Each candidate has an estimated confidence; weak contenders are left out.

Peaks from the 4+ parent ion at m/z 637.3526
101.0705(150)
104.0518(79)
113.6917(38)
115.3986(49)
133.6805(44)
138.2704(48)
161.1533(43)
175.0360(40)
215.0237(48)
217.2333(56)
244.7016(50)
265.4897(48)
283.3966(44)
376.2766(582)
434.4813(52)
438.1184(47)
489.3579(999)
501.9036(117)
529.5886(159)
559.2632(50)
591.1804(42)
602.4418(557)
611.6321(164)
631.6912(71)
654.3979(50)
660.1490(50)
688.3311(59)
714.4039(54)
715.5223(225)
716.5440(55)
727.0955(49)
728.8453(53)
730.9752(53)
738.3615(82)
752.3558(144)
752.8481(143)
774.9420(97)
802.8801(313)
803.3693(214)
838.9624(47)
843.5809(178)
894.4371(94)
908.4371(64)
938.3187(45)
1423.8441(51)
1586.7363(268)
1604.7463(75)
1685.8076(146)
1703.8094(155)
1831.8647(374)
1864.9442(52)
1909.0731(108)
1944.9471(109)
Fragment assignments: 101.0705 immonium Q; 104.0518 immonium M; 376.2766 y1; 489.3579 y2; 501.9036 b14^3+; 602.4418 y3; 688.3311 b13^2+; 715.5223 y4; 752.3558 b14^2+; 802.8801 b15^2+; 843.5809 y5; 1586.7363 b15-H2O; 1604.7463 b15; 1685.8076 b16-H2O; 1703.8094 b16; 1831.8647 b17; 1944.9471 b18
Match: MPLATSTDHGHNLQTVQLLIK(+229.16)
How sure: strong
Alternatives: -
Calculated mass: 2545.3889 Da
Mass error: -3.0 ppm
Share of listed intensity explained: 65%
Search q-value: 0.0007
Source protein: Spectrin beta chain, non-erythrocytic 1 (Sptbn1, Q62261)
Position in protein: 1505-1525
Organism: Mus musculus
Order not shown by the fragments: M1-L13

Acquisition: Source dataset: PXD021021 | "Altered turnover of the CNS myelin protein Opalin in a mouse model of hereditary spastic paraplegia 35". The sample comes from Mus musculus. Sample details: material: brain myelin; mixed conditions: wild type and FA2H knockout at 6, 13 and 17 months. The proteins had been digested by trypsin. The spectra were recorded on LTQ Orbitrap Velos. Note that fragments of known charge are reported as if singly charged.